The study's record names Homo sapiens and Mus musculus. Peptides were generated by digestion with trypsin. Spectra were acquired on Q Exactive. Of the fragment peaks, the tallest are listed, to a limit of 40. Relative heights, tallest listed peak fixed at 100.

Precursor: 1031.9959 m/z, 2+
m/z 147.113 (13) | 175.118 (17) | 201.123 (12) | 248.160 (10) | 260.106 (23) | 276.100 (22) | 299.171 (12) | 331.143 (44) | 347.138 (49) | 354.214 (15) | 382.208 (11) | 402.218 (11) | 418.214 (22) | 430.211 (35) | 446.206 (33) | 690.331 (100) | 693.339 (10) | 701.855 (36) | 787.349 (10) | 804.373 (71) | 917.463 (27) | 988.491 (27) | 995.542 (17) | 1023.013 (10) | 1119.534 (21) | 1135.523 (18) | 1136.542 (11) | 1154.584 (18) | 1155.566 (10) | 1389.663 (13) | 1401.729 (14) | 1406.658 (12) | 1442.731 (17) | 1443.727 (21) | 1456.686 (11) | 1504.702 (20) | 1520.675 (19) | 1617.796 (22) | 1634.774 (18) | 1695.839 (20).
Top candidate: GAM[Oxidation]AVIDGNVMAINPSEETK, very high, 99%
PTMs: oxidation on M3; Molecular formula: C85H143N23O32S2; Precursor error: +3.0 ppm; Order not fixed by the main ion series: G1-M3, G8-V10, P15-E18
Fragment matches:
m/z 147.113 (13) [y1] | 175.118 (17) [unknown] | 201.123 (12) [unknown] | 248.160 (10) [y2] | 260.106 (23) [unknown] | 276.100 (22) [b3] | 299.171 (12) [int AIN] | 331.143 (44) [unknown] | 347.138 (49) [b4] | 354.214 (15) [unknown] | 382.208 (11) [b5-CH4SO] | 402.218 (11) [unknown] | 418.214 (22) [a5] | 430.211 (35) [int MAIN] | 446.206 (33) [b5] | 690.331 (100) [y6] | 693.339 (10) [unknown] | 701.855 (36) [unknown] | 787.349 (10) [y7-NH3] | 804.373 (71) [y7] | 917.463 (27) [y8] | 988.491 (27) [y9] | 995.542 (17) [unknown] | 1023.013 (10) [unknown] | 1119.534 (21) [y10] | 1135.523 (18) [unknown] | 1136.542 (11) [unknown] | 1154.584 (18) [unknown] | 1155.566 (10) [unknown] | 1389.663 (13) [y13] | 1401.729 (14) [unknown] | 1406.658 (12) [unknown] | 1442.731 (17) [unknown] | 1443.727 (21) [unknown] | 1456.686 (11) [unknown] | 1504.702 (20) [y14] | 1520.675 (19) [unknown] | 1617.796 (22) [unknown] | 1634.774 (18) [unknown] | 1695.839 (20) [unknown].